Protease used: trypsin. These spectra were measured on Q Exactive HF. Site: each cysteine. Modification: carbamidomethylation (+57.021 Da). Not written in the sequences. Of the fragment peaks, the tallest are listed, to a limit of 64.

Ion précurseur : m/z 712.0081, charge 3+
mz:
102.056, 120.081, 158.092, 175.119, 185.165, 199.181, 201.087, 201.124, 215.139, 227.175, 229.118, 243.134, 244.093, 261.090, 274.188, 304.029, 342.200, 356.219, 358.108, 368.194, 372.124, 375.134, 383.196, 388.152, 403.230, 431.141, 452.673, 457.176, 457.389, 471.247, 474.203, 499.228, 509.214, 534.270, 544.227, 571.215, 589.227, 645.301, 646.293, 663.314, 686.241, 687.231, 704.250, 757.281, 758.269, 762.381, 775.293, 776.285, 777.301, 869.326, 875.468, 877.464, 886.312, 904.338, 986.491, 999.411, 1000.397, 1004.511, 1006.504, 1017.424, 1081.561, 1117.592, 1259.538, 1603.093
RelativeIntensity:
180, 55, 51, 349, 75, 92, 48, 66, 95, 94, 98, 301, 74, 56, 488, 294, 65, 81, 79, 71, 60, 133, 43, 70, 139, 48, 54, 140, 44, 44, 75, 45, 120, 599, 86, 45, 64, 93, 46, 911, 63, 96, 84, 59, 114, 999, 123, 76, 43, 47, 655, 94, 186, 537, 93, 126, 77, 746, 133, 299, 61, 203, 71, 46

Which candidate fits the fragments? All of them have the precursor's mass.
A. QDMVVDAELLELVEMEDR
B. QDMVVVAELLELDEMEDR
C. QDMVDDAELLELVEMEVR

C, i.e. QDMVDDAELLELVEMEVR. In terms of matched b and y ions, the counts are 4 for A, 4 for B and 18 for C.

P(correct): 0.99
Peak labels:
175.119 y1 +R
274.188 y2 +V
403.230 y3 +E
534.270 y4 +M
663.314 y5 +E
762.381 y6 +V
875.468 y7 +L
1004.511 y8 +E
1117.592 y9 +L
244.093 b2 +QD
375.134 b3 +M
474.203 b4 +V
589.227 b5 +D
704.250 b6 +D
775.293 b7 +A
904.338 b8 +E
1017.424 b9 +L
1259.538 b11 +LE
158.092 y1-NH3
645.301 y5-H2O
646.293 y5-NH3
986.491 y8-H2O
358.108 b3-NH3
457.176 b4-NH3
571.215 b5-H2O
686.241 b6-H2O
687.231 b6-NH3
757.281 b7-H2O
758.269 b7-NH3
999.411 b9-H2O
1000.397 b9-NH3
199.181 int. LL-CO
201.087 int. AE
201.124 int. VE-CO
215.139 int. EL-CO
227.175 int. LL
229.118 int. VE
243.134 int. EL
261.090 int. EM
342.200 int. ELV
356.219 int. ELL
431.141 int. DDAE
471.247 int. ELVE
102.056 immonium E